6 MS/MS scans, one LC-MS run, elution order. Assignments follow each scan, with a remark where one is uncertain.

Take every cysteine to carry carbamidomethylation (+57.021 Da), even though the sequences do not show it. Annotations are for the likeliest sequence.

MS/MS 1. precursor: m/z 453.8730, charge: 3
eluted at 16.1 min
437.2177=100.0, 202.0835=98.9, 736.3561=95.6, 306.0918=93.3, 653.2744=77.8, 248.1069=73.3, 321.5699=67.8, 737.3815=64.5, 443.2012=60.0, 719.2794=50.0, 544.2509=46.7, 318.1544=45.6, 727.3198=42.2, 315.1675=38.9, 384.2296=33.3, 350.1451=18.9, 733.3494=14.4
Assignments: {"736.36": "b7"}
Match: DGSYVITMSDGSK
Assignment confidence: about even

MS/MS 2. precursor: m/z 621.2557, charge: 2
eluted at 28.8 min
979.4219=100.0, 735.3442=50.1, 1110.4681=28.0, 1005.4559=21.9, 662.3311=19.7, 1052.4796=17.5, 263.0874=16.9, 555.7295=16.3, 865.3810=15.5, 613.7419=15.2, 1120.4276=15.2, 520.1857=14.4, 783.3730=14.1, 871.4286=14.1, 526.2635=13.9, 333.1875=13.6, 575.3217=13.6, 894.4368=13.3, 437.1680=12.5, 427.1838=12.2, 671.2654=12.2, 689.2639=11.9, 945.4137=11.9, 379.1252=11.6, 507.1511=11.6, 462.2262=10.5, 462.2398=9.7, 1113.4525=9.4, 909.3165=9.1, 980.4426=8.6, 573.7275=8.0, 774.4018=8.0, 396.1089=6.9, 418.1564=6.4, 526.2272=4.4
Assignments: {"333.19": "y3 +SAR", "462.23": "y4 +E", "575.32": "y5 +L", "735.34": "y6 +C", "979.42": "y8 +DE", "1110.47": "y9 +M", "555.73": "y9²⁺", "263.09": "b2 +MM", "507.15": "b4 +DE", "909.32": "b7 +CLE"}
Match: MMDECLESAR
Assignment confidence: almost certain
Mods: only the fixed ones
Formula: C47H80N14O19S3
Monoisotopic mass: 1240.4886 Da
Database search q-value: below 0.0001
Protein: Putative acetyltransferase (SAMN05444388_102638, A0A1M5JQE5)

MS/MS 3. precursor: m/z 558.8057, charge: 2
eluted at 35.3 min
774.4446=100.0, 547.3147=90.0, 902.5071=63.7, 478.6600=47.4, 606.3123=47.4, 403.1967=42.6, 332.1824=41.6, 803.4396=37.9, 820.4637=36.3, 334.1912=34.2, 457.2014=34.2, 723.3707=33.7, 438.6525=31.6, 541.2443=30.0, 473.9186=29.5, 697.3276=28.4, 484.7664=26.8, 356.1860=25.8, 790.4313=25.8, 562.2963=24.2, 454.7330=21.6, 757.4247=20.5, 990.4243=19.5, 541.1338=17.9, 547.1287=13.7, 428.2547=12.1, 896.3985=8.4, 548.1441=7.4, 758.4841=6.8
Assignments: {"547.31": "y5", "774.44": "y7 +NI", "902.51": "y8 +Q", "457.20": "b4", "428.25": "y4-H2O", "757.42": "y7-NH3"}
Match: DVQNITITGR
Assignment confidence: highly likely
Mods: none
Formula: C46H81N15O17
Monoisotopic mass: 1115.5935 Da
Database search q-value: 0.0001
Protein: Polygalacturonase-like protein Glycoside hydrolase family 28 (Fjoh_4088, A5FCH6)

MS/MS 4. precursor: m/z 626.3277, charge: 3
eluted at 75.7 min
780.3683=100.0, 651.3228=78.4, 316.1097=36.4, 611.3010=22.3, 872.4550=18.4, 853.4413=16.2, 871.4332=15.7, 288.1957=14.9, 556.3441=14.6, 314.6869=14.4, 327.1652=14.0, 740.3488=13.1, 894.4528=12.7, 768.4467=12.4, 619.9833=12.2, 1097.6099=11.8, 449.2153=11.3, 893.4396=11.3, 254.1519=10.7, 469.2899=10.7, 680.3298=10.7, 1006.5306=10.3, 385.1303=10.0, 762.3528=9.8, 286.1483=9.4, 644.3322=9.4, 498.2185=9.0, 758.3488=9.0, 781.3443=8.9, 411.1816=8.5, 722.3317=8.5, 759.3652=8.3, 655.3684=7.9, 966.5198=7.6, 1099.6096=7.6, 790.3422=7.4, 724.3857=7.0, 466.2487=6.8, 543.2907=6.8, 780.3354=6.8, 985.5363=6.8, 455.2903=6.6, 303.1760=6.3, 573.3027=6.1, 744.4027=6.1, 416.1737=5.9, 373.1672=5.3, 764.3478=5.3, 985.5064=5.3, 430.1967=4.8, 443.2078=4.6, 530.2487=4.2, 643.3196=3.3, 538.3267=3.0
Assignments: {"303.18": "y2 +QR", "466.25": "y3 +Y", "651.32": "y5 +GQ", "780.37": "y6 +E", "893.44": "y7 +I", "1006.53": "y8 +L", "655.37": "b6", "871.43": "b8 +SE", "1097.61": "b10 +LI", "286.15": "y2-NH3", "449.22": "y3-NH3", "762.35": "y6-H2O", "724.39": "b7-H2O", "853.44": "b8-H2O", "966.52": "b9-H2O"}
Match: IIDAEISELIEGQYQR
Assignment confidence: highly likely
Mods: none
Formula: C82H133N21O29
Monoisotopic mass: 1875.9578 Da
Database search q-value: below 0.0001
Protein: ATP-dependent zinc metalloprotease FtsH (ftsH, A5FGN4)

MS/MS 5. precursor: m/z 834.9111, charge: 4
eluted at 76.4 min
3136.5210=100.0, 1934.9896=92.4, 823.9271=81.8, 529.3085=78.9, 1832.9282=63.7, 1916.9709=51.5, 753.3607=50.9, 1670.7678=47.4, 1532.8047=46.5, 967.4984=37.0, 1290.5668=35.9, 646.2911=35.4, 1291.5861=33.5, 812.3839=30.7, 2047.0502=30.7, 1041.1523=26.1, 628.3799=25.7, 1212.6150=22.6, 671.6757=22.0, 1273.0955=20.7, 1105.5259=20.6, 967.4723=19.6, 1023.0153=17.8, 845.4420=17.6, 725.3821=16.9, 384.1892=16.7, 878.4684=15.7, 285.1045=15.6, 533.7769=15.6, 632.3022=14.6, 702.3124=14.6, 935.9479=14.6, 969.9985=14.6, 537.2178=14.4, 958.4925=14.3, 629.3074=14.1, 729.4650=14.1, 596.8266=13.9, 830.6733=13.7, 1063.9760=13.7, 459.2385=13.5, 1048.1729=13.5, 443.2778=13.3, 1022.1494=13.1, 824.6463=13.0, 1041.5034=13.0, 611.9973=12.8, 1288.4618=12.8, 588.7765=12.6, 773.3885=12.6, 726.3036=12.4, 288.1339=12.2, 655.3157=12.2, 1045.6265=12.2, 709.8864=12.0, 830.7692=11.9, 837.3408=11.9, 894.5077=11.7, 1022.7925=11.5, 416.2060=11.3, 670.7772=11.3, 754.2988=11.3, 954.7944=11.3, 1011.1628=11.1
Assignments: {"529.31": "y5", "628.38": "y6 +V", "709.89": "y13²⁺", "1532.80": "y14 +N", "823.93": "y15²⁺ +N", "1832.93": "y16 +W", "967.50": "y17²⁺ +T", "2047.05": "y18 +I", "3136.52": "y27", "812.38": "b8", "1290.57": "b11 +YEW", "1916.97": "y17-NH3", "958.49": "y17-H2O²⁺", "384.19": "b4-H2O", "1273.10": "b22-NH3²⁺", "288.13": "internal TW"}
Match: SLSNSSHVYEWITWNNDLKEGTFVSVPAR
Assignment confidence: highly likely
Mods: none
Formula: C150H222N40O47
Monoisotopic mass: 3335.6211 Da
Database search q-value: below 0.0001
Protein: Small ribosomal subunit protein uS4 (rpsD, A5FN16)

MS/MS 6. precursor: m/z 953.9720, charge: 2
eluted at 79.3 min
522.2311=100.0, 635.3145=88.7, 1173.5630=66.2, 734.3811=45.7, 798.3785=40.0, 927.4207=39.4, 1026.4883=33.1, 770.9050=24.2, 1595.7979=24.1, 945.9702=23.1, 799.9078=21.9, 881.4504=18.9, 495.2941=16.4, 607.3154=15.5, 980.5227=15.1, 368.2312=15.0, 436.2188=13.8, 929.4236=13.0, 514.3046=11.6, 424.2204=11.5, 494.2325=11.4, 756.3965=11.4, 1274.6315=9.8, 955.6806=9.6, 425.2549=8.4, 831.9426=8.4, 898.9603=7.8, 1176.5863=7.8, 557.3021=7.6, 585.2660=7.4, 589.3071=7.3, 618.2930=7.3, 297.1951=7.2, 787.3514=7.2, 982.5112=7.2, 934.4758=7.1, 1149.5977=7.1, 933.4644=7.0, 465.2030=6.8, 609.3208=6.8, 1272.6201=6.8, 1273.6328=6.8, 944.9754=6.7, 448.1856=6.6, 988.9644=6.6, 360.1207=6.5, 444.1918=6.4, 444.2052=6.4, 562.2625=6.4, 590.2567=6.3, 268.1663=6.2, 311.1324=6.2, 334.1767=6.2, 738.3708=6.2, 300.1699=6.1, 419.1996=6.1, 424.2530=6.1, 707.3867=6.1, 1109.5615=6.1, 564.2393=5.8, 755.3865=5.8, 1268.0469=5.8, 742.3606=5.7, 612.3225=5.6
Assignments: {"436.22": "y4", "798.38": "y8", "927.42": "y9 +E", "1026.49": "y10 +V", "1173.56": "y11 +F", "1272.62": "y12 +V", "311.13": "b3 +(pyro)-QQA", "465.20": "b5 +GP", "522.23": "b6 +G", "635.31": "b7 +L", "734.38": "b8 +V", "881.45": "b9 +F", "980.52": "b10 +V", "1109.56": "b11 +E", "419.20": "y4-NH3", "448.19": "b5-NH3", "618.29": "b7-NH3", "494.23": "a6", "607.32": "a7", "944.98": "prec-H2O²⁺", "268.17": "internal PGL", "514.30": "internal PGLVF", "1273.63": "y12 13C", "1274.63": "y12 13C2"}
Match: (pyro)-QQAGPGLVFVEGGTFTMGK
Assignment confidence: almost certain
Mods: cyclisation to pyroglutamate on the N-terminus
Formula: C86H131N21O26S
Monoisotopic mass: 1905.9295 Da
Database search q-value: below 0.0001

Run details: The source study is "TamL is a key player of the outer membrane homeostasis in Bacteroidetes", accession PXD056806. Sample from Flavobacterium johnsoniae. Recorded for this sample: medium: CYE medium. The digestion used trypsin. Instrument: timsTOF Pro.